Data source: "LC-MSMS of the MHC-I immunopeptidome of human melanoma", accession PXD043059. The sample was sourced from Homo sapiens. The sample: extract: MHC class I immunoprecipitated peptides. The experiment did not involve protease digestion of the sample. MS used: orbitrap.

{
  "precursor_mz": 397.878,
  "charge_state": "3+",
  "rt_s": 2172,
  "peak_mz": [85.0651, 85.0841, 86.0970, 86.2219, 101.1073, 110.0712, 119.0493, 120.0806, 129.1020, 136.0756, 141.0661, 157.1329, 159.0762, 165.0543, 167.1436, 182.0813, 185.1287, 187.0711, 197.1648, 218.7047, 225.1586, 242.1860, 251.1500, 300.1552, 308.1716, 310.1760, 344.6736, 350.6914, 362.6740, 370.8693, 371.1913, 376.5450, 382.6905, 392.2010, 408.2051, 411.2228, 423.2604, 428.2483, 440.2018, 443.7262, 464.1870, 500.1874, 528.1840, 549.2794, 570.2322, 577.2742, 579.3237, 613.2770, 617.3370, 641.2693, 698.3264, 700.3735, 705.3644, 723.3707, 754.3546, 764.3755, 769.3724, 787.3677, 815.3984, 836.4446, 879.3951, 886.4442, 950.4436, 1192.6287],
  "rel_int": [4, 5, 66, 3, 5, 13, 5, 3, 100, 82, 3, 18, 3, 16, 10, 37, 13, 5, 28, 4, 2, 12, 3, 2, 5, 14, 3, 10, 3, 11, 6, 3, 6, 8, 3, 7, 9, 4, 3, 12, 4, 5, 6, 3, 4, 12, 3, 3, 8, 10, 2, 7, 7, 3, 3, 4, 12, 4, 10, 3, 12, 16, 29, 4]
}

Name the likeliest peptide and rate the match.
KIADM[+15.9949]GHLKY (confidence 99%)

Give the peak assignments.
86.0970 = immonium L/I, 101.1073 = a1, 110.0712 = immonium H, 136.0756 = immonium Y, 157.1329 = internal IA-CO, 159.0762 = internal AD-CO, 182.0813 = y1, 185.1287 = internal IA, 187.0711 = internal AD, 225.1586 = b2-NH3, 242.1860 = b2, 251.1500 = internal HL, 300.1552 = internal IAD, 308.1716 = internal GHL, 310.1760 = y2, 350.6914 = y6-CH4SO++, 376.5450 = p-CH4SO+++, 382.6905 = y6++, 392.2010 = p-NH3+++, 408.2051 = y7-CH4SO++, 411.2228 = b4-NH3, 423.2604 = y3, 428.2483 = b4, 440.2018 = y7++, 617.3370 = y5, 700.3735 = y6-CH4SO, 705.3644 = b7-CH4SO, 764.3755 = y6, 769.3724 = b7, 815.3984 = y7-CH4SO, 879.3951 = y7, 886.4442 = y8-CH4SO, 950.4436 = y8

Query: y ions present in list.
y1, y2, y3, y5, y6, y7 and y8.

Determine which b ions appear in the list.
b2, b4 and b7.

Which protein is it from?
Proliferating cell nuclear antigen (PCNA, P12004), residues 240 to 249.